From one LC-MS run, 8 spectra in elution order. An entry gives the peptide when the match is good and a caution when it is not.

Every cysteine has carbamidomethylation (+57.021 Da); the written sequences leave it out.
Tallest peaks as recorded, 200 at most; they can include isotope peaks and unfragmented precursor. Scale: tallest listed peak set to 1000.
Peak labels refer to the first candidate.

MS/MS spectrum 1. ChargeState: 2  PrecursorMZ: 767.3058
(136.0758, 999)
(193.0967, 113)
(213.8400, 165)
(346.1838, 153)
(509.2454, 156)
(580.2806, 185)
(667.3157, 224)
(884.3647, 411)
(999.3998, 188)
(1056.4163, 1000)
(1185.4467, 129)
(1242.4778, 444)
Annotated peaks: 136.0758 Imm-Y, 346.1838 y3, 509.2454 y4, 580.2806 y5, 667.3157 y6, 884.3647 y8, 999.3998 y9, 1056.4163 y10, 1185.4467 y11, 1242.4778 y12
Call: AGYGEGDGCSAYGNR, probability 99%
Mods: only the fixed ones
Precursor error: +1.3 ppm

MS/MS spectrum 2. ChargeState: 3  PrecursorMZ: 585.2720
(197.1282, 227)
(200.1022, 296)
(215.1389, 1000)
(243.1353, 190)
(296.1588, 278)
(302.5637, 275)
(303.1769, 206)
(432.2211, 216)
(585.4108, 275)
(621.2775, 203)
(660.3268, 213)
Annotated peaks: 200.1022 int AQ, 215.1389 a2, 243.1353 b2, 296.1588 b3-H2O, 303.1769 y3, 432.2211 y4, 621.2775 y11^2, 660.3268 y6
Call: ELAAQADEEHLDEGAR, probability 90%
Mods: none
Precursor error: +1.5 ppm

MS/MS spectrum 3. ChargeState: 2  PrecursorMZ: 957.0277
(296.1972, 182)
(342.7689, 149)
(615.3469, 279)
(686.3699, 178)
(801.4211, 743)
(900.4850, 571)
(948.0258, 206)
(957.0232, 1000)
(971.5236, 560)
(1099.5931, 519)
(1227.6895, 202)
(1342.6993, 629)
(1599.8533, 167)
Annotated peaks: 296.1972 b3-H2O, 615.3469 y6, 686.3699 b7, 801.4211 y8, 900.4850 y9, 948.0258 p-H2O^2, 957.0232 p^2, 971.5236 y10, 1099.5931 y11, 1227.6895 y12, 1342.6993 y13, 1599.8533 y16
Call: LTVSGIDKQAVGEAAANIR, probability 90%
Mods: none
Precursor error: +1.6 ppm

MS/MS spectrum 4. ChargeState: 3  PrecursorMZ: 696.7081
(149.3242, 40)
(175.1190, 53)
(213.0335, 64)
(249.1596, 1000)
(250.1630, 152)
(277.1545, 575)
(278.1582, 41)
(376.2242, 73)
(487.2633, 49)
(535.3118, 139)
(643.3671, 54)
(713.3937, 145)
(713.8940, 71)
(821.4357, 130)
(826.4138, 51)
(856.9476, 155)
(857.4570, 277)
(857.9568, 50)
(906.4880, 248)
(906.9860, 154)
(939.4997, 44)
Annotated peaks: 175.1190 y1, 249.1596 a2, 250.1630 a2 iso1, 277.1545 b2, 278.1582 b2 iso1, 376.2242 b3, 487.2633 y4, 535.3118 y9^2, 643.3671 y5, 713.3937 y13^2, 713.8940 y13^2 iso1, 821.4357 y15^2, 826.4138 y7-NH3, 856.9476 y16^2, 857.4570 y16^2 iso1, 857.9568 y16^2 iso2, 906.4880 y17^2, 906.9860 y17^2 iso1, 939.4997 y8-NH3
Call: YLVATDAGIDLIAERPNTR, probability 90%
Mods: none
Precursor error: +0.6 ppm

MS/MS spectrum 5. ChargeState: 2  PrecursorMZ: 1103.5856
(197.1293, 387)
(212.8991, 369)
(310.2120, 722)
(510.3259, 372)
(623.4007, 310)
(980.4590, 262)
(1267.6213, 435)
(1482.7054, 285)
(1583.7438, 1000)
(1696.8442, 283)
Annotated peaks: 197.1293 int PV, 310.2120 int PVL, 510.3259 b5, 623.4007 b6, 980.4590 y9, 1267.6213 y12, 1482.7054 y14, 1583.7438 y15, 1696.8442 y16
Call: LSPVLITSQTSVDQAGLDSFK, probability 90%
Mods: none
Precursor error: +1.7 ppm

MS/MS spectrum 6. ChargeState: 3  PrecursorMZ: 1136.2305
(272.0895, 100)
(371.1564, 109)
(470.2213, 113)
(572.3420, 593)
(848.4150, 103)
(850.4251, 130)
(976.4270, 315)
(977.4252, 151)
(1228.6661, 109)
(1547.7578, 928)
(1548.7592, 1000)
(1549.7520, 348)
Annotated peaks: 371.1564 int PGSE, 470.2213 int DPEK, 572.3420 y5, 848.4150 b8, 850.4251 y7, 1228.6661 b12, 1547.7578 y14, 1548.7592 y14 iso1, 1549.7520 y14 iso2
Call: TPAKDFTSPVIAGWSDSVPGSEVLDYDPEKAK, probability 60%

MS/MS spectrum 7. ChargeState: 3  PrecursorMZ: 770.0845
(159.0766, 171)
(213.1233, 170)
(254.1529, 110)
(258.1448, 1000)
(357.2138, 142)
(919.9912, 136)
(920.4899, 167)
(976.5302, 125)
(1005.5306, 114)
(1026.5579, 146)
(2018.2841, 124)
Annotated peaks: 159.0766 b2, 258.1448 b3, 357.2138 b4, 919.9912 y17^2, 920.4899 y17^2 iso1, 976.5302 y18^2, 1005.5306 y9
Call: SAVVIFSSDRGLAGAFNSQILR, probability 60%

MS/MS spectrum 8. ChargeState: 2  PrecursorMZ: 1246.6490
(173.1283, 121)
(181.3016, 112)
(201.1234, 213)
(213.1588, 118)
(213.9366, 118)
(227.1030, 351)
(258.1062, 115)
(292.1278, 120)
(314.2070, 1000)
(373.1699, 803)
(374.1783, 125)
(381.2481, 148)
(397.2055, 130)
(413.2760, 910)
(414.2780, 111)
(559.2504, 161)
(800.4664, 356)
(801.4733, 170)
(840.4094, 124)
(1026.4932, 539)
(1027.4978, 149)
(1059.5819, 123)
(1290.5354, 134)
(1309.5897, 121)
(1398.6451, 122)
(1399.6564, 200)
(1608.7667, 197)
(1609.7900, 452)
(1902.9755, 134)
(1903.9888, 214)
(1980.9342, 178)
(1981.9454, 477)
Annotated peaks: 173.1283 a2, 201.1234 b2, 213.1588 int LV, 227.1030 int PE, 258.1062 y2-H2O, 314.2070 b3, 373.1699 y3, 397.2055 int PLGE, 413.2760 b4, 414.2780 b4 iso1, 559.2504 y4, 1398.6451 y11, 1399.6564 y11 iso1, 1980.9342 y17
Call: SILVVPLGESVPDEQKEIWPEQ, probability 90%
Mods: none
Precursor error: -0.5 ppm

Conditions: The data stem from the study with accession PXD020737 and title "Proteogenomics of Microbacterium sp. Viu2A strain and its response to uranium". Organism(s): Microbacterium sp. Shotgun proteomics of the bacterium Microbacterium sp. Viu2A exposed to 10 µM uranyl nitrate versus an unexposed control. Cells were sampled 30 min, 4 h and 24 h after exposure, and proteins were identified against a database derived from the strain's complete genome. Experimental condition: strain: Viu2A. Digestion enzyme: trypsin. What were the spectra measured on? Q Exactive HF.